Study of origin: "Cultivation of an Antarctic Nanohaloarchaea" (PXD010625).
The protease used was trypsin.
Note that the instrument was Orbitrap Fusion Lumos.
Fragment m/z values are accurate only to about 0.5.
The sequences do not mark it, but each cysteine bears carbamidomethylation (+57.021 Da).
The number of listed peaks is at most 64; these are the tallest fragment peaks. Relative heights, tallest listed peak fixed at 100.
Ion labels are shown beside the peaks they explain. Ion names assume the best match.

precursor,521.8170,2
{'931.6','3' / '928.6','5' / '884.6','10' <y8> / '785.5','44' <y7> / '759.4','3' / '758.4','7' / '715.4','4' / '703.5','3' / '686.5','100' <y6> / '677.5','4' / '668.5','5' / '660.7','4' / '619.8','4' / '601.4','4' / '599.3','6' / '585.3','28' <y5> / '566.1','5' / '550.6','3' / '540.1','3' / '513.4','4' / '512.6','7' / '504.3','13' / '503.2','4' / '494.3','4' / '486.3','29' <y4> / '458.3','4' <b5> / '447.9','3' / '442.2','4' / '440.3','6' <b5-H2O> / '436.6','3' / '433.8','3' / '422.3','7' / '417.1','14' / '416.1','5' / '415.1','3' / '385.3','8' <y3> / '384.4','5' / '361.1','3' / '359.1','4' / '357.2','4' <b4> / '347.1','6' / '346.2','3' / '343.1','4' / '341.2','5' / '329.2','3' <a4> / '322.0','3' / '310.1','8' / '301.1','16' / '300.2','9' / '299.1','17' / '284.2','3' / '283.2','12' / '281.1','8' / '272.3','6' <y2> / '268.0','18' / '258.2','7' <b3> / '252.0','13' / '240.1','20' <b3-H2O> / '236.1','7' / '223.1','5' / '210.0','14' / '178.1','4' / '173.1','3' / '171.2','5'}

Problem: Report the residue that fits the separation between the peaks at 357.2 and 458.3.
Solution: The residue mass of threonine (T) is 101.0, which matches the gap of 101.1.

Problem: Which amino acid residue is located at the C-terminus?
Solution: Arginine [R].

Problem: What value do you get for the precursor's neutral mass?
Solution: 1041.619 Da, where the mass equals 2 times (m/z − 1.00728).

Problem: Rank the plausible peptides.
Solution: GTVVTVTLPR, 99%